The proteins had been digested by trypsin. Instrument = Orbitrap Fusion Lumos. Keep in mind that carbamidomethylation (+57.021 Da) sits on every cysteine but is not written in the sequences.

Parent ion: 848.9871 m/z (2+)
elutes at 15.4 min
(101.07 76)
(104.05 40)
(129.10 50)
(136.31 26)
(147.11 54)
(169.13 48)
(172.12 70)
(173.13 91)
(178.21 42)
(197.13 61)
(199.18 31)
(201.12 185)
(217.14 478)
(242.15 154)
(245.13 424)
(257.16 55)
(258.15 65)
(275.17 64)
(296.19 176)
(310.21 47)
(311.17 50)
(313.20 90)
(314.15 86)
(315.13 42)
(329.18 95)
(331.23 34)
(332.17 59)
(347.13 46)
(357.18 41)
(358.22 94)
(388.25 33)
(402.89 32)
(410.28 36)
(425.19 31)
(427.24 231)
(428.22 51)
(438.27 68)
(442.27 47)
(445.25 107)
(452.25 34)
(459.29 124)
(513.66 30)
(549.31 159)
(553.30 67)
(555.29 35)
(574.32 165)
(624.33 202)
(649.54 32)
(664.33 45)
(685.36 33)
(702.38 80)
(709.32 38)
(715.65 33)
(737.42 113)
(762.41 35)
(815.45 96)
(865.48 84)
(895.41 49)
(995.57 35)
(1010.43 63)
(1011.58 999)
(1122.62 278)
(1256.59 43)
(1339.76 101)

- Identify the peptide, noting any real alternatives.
  * MLLSLQPVLQDAIQK [high]

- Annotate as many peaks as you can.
  1011.58  y9
217.14  a2
245.13  b2
1122.62  y10-NH3
427.24  b4-H2O
624.33  int(PVLQDA)
201.12  int(LS)
574.32  y5
242.15  int(LQ)
459.29  y4
445.25  b4
1339.76  y12
815.45  y7
329.18  int(SLQ)
358.22  b3
173.13  int(LS-CO)
865.48  b8-NH3
702.38  y6
101.07  immonium Q
438.27  int(LQPV)
553.30  int(PVLQD)
258.15  y2-NH3
275.17  y2
197.13  int(PV)
257.16  y2-H2O
147.11  y1
428.22  int(LQDA)
311.17  int(SLQ-H2O)
129.10  y1-H2O
169.13  int(PV-CO)
442.27  y4-NH3
310.21  int(PVL)
315.13  int(QDA)
357.18  int(LQD)
104.05  immonium M
685.36  y6-NH3
388.25  y3

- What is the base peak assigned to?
  The signal at m/z 1011.58 corresponds to y9, namely the last 9 residues (PVLQDAIQK), charge 1+.

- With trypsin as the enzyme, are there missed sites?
  There are none.

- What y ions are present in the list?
  y1, y2, y3, y4, y5, y6, y7, y9 and y12.

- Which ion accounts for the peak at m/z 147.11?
  At m/z 147.11 the ion is y1, which denotes the last residue (K), charge 1+.